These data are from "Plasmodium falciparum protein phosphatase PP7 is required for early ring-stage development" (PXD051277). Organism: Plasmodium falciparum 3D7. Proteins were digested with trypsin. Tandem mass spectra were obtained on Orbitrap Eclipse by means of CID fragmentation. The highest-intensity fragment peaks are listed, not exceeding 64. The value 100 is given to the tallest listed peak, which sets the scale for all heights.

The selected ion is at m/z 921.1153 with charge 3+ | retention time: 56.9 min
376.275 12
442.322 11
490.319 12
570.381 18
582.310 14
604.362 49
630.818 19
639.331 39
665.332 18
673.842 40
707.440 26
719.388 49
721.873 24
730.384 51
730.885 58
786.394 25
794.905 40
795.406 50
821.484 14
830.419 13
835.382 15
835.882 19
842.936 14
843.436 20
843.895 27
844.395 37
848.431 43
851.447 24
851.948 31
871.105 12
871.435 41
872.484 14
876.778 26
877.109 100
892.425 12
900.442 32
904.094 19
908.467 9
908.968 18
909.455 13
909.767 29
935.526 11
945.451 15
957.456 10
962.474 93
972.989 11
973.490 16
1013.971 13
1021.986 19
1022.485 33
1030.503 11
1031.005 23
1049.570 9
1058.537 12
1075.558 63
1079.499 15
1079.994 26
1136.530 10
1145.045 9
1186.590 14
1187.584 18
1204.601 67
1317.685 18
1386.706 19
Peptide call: (tmt)-LVQHNNNNNS(ph)IELNEDNNK(tmt)
Confidence: 99%
Theoretical neutral mass: 2760.3234 Da | Mass error: +0.2 ppm | Matched intensity: 76% | Protein match: Selenide water dikinase, putative (PF3D7_0910400, Q8I348) | Residues: 636-654 | Species: Plasmodium falciparum | Precursor neutral mass: 2760.324 Da
What each peak is: 376.275 is y1+, 490.319 is y2+, 604.362 is y3+, 719.388 is y4+, 848.431 is y5+, 962.474 is y6+, 1075.558 is y7+, 1204.601 is y8+, 1317.685 is y9+, 442.322 is b2+, 570.381 is b3+, 707.440 is b4+, 821.484 is b5+, 935.526 is b6+, 1049.570 is b7+, 582.310 is b8++, 639.331 is b9++, 843.895 is b12++, 900.442 is b13++, 957.456 is b14++, 1021.986 is b15++, 1079.499 is b16++, 830.419 is y5-H2O+, 945.451 is y6-NH3+, 1058.537 is y7-NH3+, 1186.590 is y8-H2O+, 1187.584 is y8-NH3+, 1386.706 is y10-H3PO4+, 630.818 is b9-NH3++, 673.842 is b10-H3PO4++, 730.384 is b11-H3PO4++, 794.905 is b12-H3PO4++, 835.382 is b12-NH3++, 851.447 is b13-H3PO4++, 908.467 is b14-H3PO4++, 972.989 is b15-H3PO4++, 1030.503 is b16-H3PO4++, 730.885 is b11-H3PO4++ 13C, 795.406 is b12-H3PO4++ 13C, 835.882 is b12-NH3++ 13C, 844.395 is b12++ 13C, 851.948 is b13-H3PO4++ 13C, 908.968 is b14-H3PO4++ 13C, 973.490 is b15-H3PO4++ 13C, 1022.485 is b15++ 13C, 1031.005 is b16-H3PO4++ 13C, 1079.994 is b16++ 13C